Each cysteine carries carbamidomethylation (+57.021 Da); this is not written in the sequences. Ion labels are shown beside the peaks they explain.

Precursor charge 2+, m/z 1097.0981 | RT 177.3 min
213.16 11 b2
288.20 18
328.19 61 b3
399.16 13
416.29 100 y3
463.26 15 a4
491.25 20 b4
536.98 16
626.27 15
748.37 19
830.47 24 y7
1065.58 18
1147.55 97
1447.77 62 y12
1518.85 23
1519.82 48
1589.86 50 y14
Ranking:
* IVDYLAAEFNKVEGIDLRK (90%)
PTMs: none
Formula: C100H161N25O30
Explained intensity: 56%
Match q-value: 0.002

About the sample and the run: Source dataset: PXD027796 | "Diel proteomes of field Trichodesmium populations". Enzyme: trypsin. Note that the instrument was Q Exactive HF.